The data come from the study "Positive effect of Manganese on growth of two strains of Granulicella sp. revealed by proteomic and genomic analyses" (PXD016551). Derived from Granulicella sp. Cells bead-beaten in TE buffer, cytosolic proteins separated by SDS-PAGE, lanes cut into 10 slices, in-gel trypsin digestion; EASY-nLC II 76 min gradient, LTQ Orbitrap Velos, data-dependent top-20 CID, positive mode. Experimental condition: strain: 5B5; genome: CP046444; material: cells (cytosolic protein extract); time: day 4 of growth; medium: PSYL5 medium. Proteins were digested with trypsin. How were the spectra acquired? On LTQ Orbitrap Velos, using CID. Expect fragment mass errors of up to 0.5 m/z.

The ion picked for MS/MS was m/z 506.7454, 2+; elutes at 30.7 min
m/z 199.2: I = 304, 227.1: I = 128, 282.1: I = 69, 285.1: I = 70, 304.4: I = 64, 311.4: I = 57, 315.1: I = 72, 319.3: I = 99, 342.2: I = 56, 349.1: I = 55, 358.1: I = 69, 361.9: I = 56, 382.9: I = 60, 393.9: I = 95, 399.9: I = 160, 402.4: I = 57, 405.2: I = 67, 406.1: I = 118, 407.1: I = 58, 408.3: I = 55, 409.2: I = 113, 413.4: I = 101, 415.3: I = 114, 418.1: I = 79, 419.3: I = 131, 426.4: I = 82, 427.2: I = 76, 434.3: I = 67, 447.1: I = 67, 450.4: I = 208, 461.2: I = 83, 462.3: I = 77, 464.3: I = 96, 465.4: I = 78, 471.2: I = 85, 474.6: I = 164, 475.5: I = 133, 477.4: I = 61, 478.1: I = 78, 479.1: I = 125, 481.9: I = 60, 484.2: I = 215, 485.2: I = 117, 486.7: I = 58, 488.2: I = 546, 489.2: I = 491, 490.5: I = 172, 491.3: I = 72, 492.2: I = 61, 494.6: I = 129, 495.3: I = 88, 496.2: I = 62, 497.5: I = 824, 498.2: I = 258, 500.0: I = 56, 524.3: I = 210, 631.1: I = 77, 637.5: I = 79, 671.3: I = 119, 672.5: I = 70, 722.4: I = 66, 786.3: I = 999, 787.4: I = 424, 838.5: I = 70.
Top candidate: unidentified
Precursor neutral mass: 1011.476 Da